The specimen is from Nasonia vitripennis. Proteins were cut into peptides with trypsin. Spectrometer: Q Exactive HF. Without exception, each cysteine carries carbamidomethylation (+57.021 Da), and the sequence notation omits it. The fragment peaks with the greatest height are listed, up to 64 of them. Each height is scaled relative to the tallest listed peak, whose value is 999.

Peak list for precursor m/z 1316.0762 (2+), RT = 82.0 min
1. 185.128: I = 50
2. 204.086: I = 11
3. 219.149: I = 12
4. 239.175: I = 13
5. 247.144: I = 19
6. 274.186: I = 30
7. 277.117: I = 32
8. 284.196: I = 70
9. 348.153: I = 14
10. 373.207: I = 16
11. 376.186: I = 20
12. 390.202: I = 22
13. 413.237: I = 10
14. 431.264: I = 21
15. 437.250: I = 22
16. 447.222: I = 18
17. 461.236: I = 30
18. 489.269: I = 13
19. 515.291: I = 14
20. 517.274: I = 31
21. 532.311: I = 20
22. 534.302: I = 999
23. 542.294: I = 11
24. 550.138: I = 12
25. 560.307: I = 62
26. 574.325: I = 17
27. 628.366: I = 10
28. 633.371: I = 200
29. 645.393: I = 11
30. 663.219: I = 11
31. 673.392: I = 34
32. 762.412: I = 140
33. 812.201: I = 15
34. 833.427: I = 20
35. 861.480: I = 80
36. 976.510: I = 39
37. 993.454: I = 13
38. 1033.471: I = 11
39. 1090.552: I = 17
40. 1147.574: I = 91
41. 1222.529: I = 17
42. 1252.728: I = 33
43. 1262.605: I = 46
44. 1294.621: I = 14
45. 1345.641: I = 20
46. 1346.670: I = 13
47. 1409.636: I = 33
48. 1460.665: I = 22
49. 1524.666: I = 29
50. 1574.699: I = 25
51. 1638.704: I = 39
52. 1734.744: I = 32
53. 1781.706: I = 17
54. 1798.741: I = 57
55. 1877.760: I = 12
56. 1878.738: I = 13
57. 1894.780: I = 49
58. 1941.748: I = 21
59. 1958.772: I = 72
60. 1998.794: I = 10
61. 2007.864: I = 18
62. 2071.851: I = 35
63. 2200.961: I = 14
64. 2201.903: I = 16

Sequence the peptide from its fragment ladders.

The 2+ precursor ion, m/z 1316.0762, has neutral mass 2630.138 Da.

y ions read from the C-terminal end; the starting point is water plus a proton (19.018):
y2 274.186: +255.168 = a gap that may be R + V (this step gives no order)
y3 437.250: +163.064 = Y
y4 534.302: +97.052 = P
y5 633.371: +99.069 = V
y6 762.412: +129.041 = E
y7 861.480: +99.068 = V
y8 976.510: +115.030 = D
y9 1090.552: +114.042 = N
y10 1147.574: +57.022 = G
y11 1262.605: +115.031 = D
y12 1409.636: +147.031 = M(+15.99)
y13 1524.666: +115.030 = D
y14 1638.704: +114.038 = N
y15 1798.741: +160.037 = C(+57.02)
y16 1958.772: +160.031 = C(+57.02)
y17 2071.851: +113.079 = L/I
From the last y ion to the whole peptide (MH+): 559.29 = a stretch of undetermined residues

b series, read from the N-terminus, beginning at a proton (1.007):
b2 185.128: +184.121 = a gap that may be A + L/I (this step gives no order)
b3 284.196: +99.068 = V
b4 431.264: +147.068 = F
b5 560.307: +129.043 = E
b6 673.392: +113.085 = L/I
b7 833.427: +160.035 = C(+57.02)
b8 993.454: +160.027 = C(+57.02)
b10 1222.529: +229.075 = a gap that may be D + N (this step gives no order)
b(n) 1998.794: +776.265 = a stretch of undetermined residues

These singly charged ions give only part of the sequence: {184.121}VFELCCNDM(+15.99)DGNDVEVPY{255.168}. Mass does not tell L from I, so L stands for either.

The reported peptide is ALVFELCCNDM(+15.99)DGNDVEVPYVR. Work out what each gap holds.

184.121: AL, 184.121 by calculation
255.168: VR, 255.170 by calculation
Whole peptide: calculated 2630.145 Da, measured 2630.138.

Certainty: 99%
Interpreted peaks: 274.186 = y2; 437.250 = y3; 534.302 = y4; 633.371 = y5; 762.412 = y6; 861.480 = y7; 976.510 = y8; 1090.552 = y9; 1147.574 = y10; 1262.605 = y11; 1409.636 = y12; 1524.666 = y13; 1638.704 = y14; 1798.741 = y15; 1958.772 = y16; 2071.851 = y17; 185.128 = b2; 284.196 = b3; 431.264 = b4; 560.307 = b5; 673.392 = b6; 833.427 = b7; 993.454 = b8; 1222.529 = b10; 1998.794 = b17; 517.274 = y4-NH3; 1345.641 = y12-CH4SO; 1460.665 = y13-CH4SO; 1574.699 = y14-CH4SO; 1734.744 = y15-CH4SO; 1781.706 = y15-NH3; 1894.780 = y16-CH4SO; 1941.748 = y16-NH3; 2007.864 = y17-CH4SO; 542.294 = b5-H2O; 532.311 = a5; 645.393 = a6; 219.149 = internal-VF-CO; 247.144 = internal-VF; 277.117 = internal-FE; 376.186 = internal-VFE; 390.202 = internal-FEL; 489.269 = internal-LVFE; 550.138 = internal-CCND